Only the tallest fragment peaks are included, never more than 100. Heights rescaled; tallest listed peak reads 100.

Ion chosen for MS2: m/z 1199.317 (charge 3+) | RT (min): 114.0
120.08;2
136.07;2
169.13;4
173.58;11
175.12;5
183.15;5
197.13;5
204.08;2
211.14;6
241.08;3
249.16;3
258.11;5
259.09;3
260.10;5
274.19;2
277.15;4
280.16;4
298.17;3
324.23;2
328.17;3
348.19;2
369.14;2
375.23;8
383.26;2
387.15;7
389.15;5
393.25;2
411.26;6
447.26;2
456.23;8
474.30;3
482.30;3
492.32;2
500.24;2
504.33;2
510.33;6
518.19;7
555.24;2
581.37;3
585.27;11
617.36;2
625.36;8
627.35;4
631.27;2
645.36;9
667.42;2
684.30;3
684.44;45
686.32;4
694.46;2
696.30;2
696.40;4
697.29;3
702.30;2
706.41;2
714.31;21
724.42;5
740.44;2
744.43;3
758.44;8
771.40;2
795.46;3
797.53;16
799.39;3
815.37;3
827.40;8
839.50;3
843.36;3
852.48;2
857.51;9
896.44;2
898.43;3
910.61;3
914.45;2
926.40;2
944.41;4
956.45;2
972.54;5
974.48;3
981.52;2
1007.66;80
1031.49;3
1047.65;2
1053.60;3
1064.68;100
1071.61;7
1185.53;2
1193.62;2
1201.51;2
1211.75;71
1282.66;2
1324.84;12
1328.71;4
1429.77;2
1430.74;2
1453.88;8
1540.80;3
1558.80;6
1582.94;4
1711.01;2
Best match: YIAPTVLVDVQETEPVMQEEIFGPILPLVTVR - very strong, 99%
Modifications: none; Chemical formula: C166H267N37O49S; Calculated monoisotopic mass: 3594.9259 Da; Explained intensity: 82%; Bonds covered: 22 of 31; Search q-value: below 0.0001; Residues whose order the peaks leave open: Y1-I2, P4-V6, Q11-E12, P15-E19, P27-L28
Fragment matches: y10 at 1064.68; y9 at 1007.66; y11 at 1211.75; y6 at 684.44; PVMQEE internal at 714.31; y7 at 797.53; y12 at 1324.84; PVMQE internal at 585.27; b6 at 645.36; b8 at 857.51; y3 at 375.23; PVMQ internal at 456.23; y13 at 1453.88; b7 at 758.44; PTVLVD internal at 625.36; QEE internal at 387.15; b10 at 1071.61; MQEE internal at 518.19; PTVL internal at 411.26; b14 at 1558.80; PI internal at 211.14; PTVLV internal at 510.33; b9 at 972.54; MQ internal at 260.10; y1 at 175.12; PV internal at 197.13; MQE internal at 389.15; QE internal at 258.11; PI-CO internal at 183.15; PTV-H2O internal at 280.16; b6-H2O at 627.35; b2 at 277.15; b12 at 1328.71; PV-CO internal at 169.13; PTV internal at 298.17; b14-H2O at 1540.80; b8-H2O at 839.50; y4 at 474.30; a2 at 249.16; EE internal at 259.09; EE-H2O internal at 241.08; PVM internal at 328.17; b10-H2O at 1053.60; y8 at 910.61; y6-NH3 at 667.42; b13 at 1429.77; y9²⁺ at 504.33; b3 at 348.19; PIL internal at 324.23; QEE-H2O internal at 369.14; y10-NH3 at 1047.65; b7-H2O at 740.44; y2 at 274.19; immonium F at 120.08; immonium Y at 136.07; QEEI internal at 500.24

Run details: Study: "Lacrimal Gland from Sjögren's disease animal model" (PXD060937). Sample organism: Mus musculus. Conditions of this sample: material: lacrimal gland; strain: BALB/c; health: healthy control; time: 38 weeks of age; extract: urea lysate, S-Trap tryptic digest. The protease here was trypsin. The measurements used Orbitrap Fusion ETD as the mass spectrometer and HCD for fragmentation.